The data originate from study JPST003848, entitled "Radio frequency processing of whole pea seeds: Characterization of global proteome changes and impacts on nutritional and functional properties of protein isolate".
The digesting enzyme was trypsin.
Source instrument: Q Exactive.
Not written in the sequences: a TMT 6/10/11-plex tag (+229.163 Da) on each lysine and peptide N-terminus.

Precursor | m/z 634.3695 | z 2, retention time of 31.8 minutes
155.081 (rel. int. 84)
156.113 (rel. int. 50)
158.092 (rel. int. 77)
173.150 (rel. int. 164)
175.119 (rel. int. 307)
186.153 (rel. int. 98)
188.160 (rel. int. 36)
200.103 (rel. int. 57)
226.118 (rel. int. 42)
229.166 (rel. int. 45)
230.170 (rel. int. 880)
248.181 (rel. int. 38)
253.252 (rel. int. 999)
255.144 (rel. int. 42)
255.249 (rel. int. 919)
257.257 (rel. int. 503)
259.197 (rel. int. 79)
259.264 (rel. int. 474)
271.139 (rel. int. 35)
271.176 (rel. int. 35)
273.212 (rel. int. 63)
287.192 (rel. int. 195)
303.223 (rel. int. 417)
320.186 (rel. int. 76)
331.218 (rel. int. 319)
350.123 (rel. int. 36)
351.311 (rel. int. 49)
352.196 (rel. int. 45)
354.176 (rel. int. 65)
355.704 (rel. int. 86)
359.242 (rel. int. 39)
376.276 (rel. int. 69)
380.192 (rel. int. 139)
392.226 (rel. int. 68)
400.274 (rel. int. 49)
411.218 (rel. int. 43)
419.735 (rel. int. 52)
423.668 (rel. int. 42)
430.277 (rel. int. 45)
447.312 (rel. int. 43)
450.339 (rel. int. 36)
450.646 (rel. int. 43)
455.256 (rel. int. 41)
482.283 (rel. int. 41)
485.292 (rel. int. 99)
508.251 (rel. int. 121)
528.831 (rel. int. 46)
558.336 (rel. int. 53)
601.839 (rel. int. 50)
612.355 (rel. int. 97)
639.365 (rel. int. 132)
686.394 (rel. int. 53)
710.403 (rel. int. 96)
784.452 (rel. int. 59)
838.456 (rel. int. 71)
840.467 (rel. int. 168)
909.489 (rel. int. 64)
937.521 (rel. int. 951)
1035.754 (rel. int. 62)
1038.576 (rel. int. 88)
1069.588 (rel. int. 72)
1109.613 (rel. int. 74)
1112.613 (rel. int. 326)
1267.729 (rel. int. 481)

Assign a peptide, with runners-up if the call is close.
#1 TPGPGAQAALR - 99%

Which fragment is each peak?
158.092 [y1-NH3+]; 175.119 [y1+]; 226.118 [internal PGA]; 230.170 [tag ion]; 271.139 [internal AQA]; 271.176 [y2-NH3+]; 303.223 [a1+]; 331.218 [b1+]; 354.176 [internal PGAQ]; 359.242 [y3+]; 380.192 [internal PGPGA]; 392.226 [y8++]; 400.274 [a2+]; 430.277 [y4+]; 485.292 [b3+]; 508.251 [internal PGPGAQ]; 558.336 [y5+]; 639.365 [b5+]; 686.394 [y7+]; 710.403 [b6+]; 838.456 [b7+]; 840.467 [y9+]; 937.521 [y10+]; 1267.729 [prec+]

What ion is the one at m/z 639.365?
The signal at m/z 639.365 corresponds to b5+, namely the first 5 residues (TPGPG), charge 1+.

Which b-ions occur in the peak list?
b1, b3, b5, b6 and b7.

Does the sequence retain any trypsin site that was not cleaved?
The peptide contains none.

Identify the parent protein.
40S ribosomal protein S14 (KIW84_015069, A0A9D5H085, Pisum sativum), residues 133 to 143 (other genes whose proteins hold it: 1).